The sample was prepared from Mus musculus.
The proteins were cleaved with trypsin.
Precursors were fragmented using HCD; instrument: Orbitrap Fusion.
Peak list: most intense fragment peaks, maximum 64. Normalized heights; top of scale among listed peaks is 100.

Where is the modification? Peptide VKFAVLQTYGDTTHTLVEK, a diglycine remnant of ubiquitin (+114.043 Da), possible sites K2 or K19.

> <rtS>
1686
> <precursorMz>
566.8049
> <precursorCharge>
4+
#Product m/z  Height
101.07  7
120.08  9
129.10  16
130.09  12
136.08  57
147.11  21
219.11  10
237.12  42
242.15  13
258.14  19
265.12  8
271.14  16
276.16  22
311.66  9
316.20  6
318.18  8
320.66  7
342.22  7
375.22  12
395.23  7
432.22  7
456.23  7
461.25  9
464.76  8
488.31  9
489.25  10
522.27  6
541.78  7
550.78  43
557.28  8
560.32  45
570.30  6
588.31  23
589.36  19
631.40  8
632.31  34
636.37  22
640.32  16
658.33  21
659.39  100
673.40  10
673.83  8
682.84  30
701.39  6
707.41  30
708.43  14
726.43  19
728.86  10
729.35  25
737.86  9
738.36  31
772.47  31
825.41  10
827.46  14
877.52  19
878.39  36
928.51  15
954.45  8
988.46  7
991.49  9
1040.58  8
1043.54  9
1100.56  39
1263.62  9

Agreement with y10^2 at 550.78, b4 at 560.32 and b5 at 659.39 is found for K2 but not for K19. The modification is located at K2, i.e. VK[GG]FAVLQTYGDTTHTLVEK.

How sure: 99%
Assigned peaks: 101.07 imm(Q), 120.08 imm(F), 129.10 y1-H2O, 130.09 y1-NH3, 136.08 imm(Y), 147.11 y1, 219.11 int. FA, 237.12 int. TY-CO, 242.15 int. LQ, 258.14 y2-H2O, 265.12 int. TY, 276.16 y2, 318.18 int. FAV, 375.22 y3, 461.25 int. K[GG]FA, 464.76 y8^2, 488.31 y4, 522.27 y9^2, 541.78 y10-H2O^2, 550.78 y10^2, 560.32 b4, 589.36 y5, 632.31 y11^2, 659.39 b5, 673.83 y12-H2O^2, 682.84 y12^2, 737.86 y13-H2O^2, 738.36 y13-NH3^2, 772.47 b6, 827.46 y7, 928.51 y8, 1043.54 y9, 1100.56 y10, 1263.62 y11